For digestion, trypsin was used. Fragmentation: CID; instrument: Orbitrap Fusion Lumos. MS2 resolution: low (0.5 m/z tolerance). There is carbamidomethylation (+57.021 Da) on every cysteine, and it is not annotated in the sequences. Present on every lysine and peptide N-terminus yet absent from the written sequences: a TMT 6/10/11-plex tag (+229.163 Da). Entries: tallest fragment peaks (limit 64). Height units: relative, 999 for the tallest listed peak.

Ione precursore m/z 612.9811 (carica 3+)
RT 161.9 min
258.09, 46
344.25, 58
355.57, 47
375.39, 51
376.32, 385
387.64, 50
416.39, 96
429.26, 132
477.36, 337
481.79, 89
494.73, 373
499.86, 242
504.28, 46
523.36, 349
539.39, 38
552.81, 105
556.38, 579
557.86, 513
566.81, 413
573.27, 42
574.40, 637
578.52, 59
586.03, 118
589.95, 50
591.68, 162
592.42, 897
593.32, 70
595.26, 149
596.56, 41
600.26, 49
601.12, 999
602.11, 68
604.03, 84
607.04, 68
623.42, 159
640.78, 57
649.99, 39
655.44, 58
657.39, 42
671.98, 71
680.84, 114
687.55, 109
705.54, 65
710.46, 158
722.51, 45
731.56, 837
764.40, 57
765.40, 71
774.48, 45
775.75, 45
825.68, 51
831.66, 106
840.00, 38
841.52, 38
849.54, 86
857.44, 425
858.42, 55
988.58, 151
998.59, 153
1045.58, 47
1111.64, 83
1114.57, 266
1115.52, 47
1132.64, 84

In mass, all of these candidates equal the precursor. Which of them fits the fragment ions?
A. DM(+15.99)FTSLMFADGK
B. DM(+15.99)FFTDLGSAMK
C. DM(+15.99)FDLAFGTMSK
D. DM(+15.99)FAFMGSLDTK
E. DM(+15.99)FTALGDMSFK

DM(+15.99)FAFMGSLDTK, labeled D.

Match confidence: 0.99
Labelled peaks:
376.32: y1
477.36: y2
592.42: y3
705.54: y4
849.54: y6
710.46: b4
857.44: b5
429.26: b5(2+)
988.58: b6
494.73: b6(2+)
1045.58: b7
523.36: b7(2+)
1132.64: b8
566.81: b8(2+)
623.42: b9(2+)
680.84: b10(2+)
731.56: b11(2+)
574.40: y3-H2O
687.55: y4-H2O
774.48: y5-H2O
416.39: y6-H2O(2+)
481.79: y7-H2O(2+)
1114.57: b8-H2O
557.86: b8-H2O(2+)
671.98: b10-H2O(2+)
722.51: b11-H2O(2+)
593.32: y3 M+1
858.42: b5 M+1
1115.52: b8-H2O M+1